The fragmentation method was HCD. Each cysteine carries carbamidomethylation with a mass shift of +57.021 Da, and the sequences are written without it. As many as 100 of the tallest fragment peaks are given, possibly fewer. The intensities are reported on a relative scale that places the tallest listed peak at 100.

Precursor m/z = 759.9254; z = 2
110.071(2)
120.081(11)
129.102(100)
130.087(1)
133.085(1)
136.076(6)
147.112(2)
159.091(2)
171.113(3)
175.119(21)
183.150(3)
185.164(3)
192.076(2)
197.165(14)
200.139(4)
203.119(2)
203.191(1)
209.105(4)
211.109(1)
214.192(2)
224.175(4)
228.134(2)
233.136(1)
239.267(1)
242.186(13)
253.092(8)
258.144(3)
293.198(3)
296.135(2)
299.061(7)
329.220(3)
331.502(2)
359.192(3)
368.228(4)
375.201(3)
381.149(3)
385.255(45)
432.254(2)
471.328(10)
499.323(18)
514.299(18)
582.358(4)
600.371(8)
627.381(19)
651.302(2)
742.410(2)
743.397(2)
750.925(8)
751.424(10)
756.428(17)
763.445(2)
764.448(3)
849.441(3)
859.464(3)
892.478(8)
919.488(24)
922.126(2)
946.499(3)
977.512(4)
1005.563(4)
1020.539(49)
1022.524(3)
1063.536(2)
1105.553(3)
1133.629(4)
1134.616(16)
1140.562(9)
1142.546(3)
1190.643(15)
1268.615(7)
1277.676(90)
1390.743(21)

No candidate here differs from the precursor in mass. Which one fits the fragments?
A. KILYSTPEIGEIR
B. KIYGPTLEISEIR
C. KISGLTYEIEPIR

Option C: KISGLTYEIEPIR. Per candidate, the matched b and y ions number 4 for A, 4 for B and 19 for C.

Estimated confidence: fairly high, 90%
Peak labels: 175.119 y1; 385.255 y3; 514.299 y4; 627.381 y5; 756.428 y6; 919.488 y7; 1020.539 y8; 1133.629 y9; 1190.643 y10; 1277.676 y11; 1390.743 y12; 242.186 b2; 329.220 b3; 499.323 b5; 600.371 b6; 763.445 b7; 892.478 b8; 1005.563 b9; 1134.616 b10; 224.175 b2-18; 368.228 b4-18; 582.358 b6-18; 214.192 a2; 471.328 a5; 750.925 p-18^2; 751.424 p-17^2; 171.113 internal GL; 258.144 internal ISG; 359.192 internal SGLT; 136.076 Imm-Y